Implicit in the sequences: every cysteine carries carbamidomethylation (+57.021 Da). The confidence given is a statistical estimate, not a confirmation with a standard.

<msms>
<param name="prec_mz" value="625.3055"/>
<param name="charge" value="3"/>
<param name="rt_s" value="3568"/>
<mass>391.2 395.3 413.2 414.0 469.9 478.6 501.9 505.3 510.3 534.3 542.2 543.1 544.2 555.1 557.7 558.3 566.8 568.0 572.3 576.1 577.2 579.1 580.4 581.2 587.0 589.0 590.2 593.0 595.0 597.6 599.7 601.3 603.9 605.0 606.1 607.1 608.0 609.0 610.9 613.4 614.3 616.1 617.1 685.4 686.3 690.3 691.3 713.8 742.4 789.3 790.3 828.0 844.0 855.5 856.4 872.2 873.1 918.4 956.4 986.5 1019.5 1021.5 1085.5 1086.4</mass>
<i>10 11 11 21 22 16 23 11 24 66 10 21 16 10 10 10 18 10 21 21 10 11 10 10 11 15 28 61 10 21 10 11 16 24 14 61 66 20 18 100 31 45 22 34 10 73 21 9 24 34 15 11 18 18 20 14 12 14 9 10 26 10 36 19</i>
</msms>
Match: LGELEAELTEVNANDEK [near certain]
Precursor mass error: -0.3 ppm
Intensity explained: 49%
Bond coverage: 10 of 16
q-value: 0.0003
Precursor neutral mass: 1872.895 Da
Residues whose order the peaks leave open: L1-L4, E5-A6, D15-K17
What each peak is:
* 391.2 = y_3
* 395.3 = b_4-18 or y_7^2+
* 413.2 = b_4
* 505.3 = y_4
* 510.3 = y_9^2+
* 534.3 = b_10-18^2+
* 566.8 = y_10^2+
* 576.1 = y_5
* 577.2 = y_5 M+1
* 593.0 = b_11^2+
* 613.4 = b_6
* 614.3 = b_6 M+1
* 685.4 = b_13^2+
* 690.3 = y_6
* 691.3 = y_6 M+1
* 742.4 = b_7 or b_14^2+
* 789.3 = y_7
* 790.3 = y_7 M+1
* 855.5 = b_8
* 918.4 = y_8
* 956.4 = b_9
* 1019.5 = y_9
* 1085.5 = b_10
* 1086.4 = b_10 M+1

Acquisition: The protease here was trypsin. Precursor fragmentation: CID. Fragment masses are of low resolution, good to about 0.5 m/z.